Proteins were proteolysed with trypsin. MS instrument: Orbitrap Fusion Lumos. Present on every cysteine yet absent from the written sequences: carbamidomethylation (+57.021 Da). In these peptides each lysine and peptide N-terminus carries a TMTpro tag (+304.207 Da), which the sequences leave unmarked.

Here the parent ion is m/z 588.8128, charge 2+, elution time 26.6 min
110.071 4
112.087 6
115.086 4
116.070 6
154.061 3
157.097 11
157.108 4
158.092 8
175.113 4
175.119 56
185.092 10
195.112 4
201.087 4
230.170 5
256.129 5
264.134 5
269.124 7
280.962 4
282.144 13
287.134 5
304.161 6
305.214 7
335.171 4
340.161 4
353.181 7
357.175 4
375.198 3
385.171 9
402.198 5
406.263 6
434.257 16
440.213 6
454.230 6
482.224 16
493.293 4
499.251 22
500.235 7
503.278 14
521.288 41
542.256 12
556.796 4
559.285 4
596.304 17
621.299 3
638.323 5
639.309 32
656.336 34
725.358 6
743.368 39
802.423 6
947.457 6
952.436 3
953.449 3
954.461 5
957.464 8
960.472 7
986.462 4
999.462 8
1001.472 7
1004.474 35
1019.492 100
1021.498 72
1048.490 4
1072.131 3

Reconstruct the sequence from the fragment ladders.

The 2+ precursor at m/z 588.8128 corresponds to a neutral mass of 1175.611 Da.

From the C-terminus, the y series, with water plus one proton (19.018) as its origin:
y1 175.119: +156.101 = R
y2 304.161: +129.042 = E
y3 375.198: +71.037 = A
y5 559.285: +184.087 = a gap consistent with P + S
y6 656.336: +97.051 = P
y7 743.368: +87.032 = S
MH+ exceeds the last y ion by 433.25, corresponding to E with the terminal +304.21

In the b series, reading runs from the N-terminus and begins at a proton (1.007):
b1 434.257: +433.250 = E with the terminal +304.21
b2 521.288: +87.031 = S
b? 802.423: +281.135 = a gap that this step does not resolve
MH+ less water exceeds the last b ion by 356.18, corresponding to a gap that this step does not resolve

So far the sequence reads ESP<gap 184.087>AER, with masses in place of the unread parts.

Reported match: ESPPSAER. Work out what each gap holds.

PS accounts for the 184.087 gap (calc. 184.085).
Peptide mass: 1175.611 Da (calculated).

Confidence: 99%
Fragment ions:
  112.09 imm. R-NH3
  157.11 y1-H2O
  158.09 y1-NH3
  175.12 y1
  256.13 internal-PSA
  264.13 internal-SPP-H2O
  282.14 internal-SPP
  287.13 y2-NH3
  304.16 y2
  305.21 tag ion
  353.18 internal-PPSA
  375.20 y3
  385.17 internal-PSAE
  406.26 a1
  434.26 b1
  482.22 internal-PPSAE
  493.29 a2
  503.28 b2-H2O
  521.29 b2
  542.26 y5-NH3
  559.29 y5
  638.32 y6-H2O
  639.31 y6-NH3
  656.34 y6
  725.36 y7-H2O
  743.37 y7
  802.42 b5